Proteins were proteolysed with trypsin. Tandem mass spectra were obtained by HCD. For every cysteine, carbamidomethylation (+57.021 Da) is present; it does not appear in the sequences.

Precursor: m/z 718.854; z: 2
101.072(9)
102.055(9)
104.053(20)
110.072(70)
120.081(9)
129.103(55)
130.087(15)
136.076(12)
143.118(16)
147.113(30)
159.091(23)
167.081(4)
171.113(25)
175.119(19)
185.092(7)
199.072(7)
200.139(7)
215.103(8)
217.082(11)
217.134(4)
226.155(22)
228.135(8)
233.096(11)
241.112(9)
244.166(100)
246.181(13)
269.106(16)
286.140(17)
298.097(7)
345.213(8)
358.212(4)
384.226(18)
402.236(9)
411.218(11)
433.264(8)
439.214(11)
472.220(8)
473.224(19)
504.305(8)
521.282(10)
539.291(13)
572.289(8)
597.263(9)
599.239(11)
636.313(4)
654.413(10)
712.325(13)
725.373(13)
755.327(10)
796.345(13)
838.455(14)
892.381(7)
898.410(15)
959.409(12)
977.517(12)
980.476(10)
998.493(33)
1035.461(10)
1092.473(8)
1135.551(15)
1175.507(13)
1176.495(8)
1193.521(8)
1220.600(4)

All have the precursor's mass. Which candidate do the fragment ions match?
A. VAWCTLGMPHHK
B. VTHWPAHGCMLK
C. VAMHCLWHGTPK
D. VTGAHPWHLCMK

Choice C (VAMHCLWHGTPK). Matches (b and y ions) = 2 for A, 1 for B, 18 for C and 1 for D.

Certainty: high
Fragment assignments:
immonium M	104.053
immonium H	110.072
y1-H2O	129.103
y1-NH3	130.087
a2	143.118
y1	147.113
immonium W	159.091
b2	171.113
y2-H2O	226.155
int. MH-CO	241.112
y2	244.166
int. MH	269.106
int. HC	298.097
y3	345.213
y4-H2O	384.226
y4	402.236
y7-NH3^2+	411.218
b4	439.214
y5-H2O	521.282
y5	539.291
b10^2+	597.263
b5	599.239
b6	712.325
y6	725.373
y7	838.455
b7	898.410
y8-H2O	980.476
y8	998.493
b8	1035.461
b9	1092.473
y9	1135.551
b10-H2O	1175.507
b10	1193.521